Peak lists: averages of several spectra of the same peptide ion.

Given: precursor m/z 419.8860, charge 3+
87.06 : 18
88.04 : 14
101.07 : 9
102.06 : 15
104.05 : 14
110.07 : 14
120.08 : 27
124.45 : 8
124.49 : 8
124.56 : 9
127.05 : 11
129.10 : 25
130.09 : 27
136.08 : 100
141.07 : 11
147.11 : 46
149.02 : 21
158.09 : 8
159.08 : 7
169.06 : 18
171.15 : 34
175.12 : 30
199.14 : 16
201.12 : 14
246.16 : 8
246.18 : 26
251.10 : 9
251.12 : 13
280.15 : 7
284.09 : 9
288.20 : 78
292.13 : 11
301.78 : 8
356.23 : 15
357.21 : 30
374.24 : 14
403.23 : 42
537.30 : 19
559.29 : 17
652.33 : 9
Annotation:
  175.12 y1
  288.20 y2
  403.23 y3
  199.14 b2
  158.09 y1-NH3
  171.15 a2
  87.06 Imm-N
  88.04 Imm-D
  102.06 Imm-E
Match: VVEEANNVDIR [90%]
Mods: none
Monoisotopic mass: 1256.6361 Da
Matched intensity: 31%
Backbone bonds with an ion: 4 of 10

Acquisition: In terms of species, the sample is from Escherichia coli. Dissociation method: HCD.